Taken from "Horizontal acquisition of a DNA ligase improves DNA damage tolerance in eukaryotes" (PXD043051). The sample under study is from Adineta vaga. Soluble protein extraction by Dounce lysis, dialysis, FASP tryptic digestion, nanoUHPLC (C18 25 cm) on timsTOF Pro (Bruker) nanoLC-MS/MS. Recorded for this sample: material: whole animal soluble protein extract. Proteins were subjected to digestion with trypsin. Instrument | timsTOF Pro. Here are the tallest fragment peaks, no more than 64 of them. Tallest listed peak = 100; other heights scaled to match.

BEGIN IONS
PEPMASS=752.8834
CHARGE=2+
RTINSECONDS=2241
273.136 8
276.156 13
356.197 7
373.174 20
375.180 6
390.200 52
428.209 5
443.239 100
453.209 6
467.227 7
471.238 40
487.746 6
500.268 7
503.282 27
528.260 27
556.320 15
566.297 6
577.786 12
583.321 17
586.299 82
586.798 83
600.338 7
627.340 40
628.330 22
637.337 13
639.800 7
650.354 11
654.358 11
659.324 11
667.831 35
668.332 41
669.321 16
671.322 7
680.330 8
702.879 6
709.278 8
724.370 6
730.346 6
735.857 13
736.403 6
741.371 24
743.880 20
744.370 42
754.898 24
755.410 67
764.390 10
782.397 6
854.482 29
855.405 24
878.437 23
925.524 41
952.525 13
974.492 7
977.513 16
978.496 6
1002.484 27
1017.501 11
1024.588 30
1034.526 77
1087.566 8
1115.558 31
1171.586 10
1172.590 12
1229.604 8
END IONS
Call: GLYHGVNNFINEK
Confidence: high, 99%
Elemental formula: C68H101N19O20 | Theoretical neutral mass: 1503.7470 Da | Precursor error: +3.5 ppm | Matched intensity: 67% | Backbone bonds with an ion: 11 of 12 | Precursor neutral mass: 1503.752 Da
Assignments:
443.24  a4
586.80  y10 2+ iso1
586.30  y10 2+
1034.53  y9
390.20  y3
744.37  parent-NH3 2+
668.33  y11 2+ iso1
471.24  b4
667.83  y11 2+
1115.56  b10
1002.48  b9
503.28  y4
528.26  b5
741.37  b7
855.41  b8
878.44  y7
373.17  y3-NH3
743.88  parent-H2O 2+
977.51  y8
276.16  y2
1172.59  y10 iso1
577.79  y10-NH3 2+
659.32  y11-NH3 2+
650.35  y5
1017.50  y9-NH3
764.39  y6
1171.59  y10
1229.60  b11
1087.57  a10
671.32  b12-NH3 2+
974.49  a9
724.37  y12 2+
428.21  b8 2+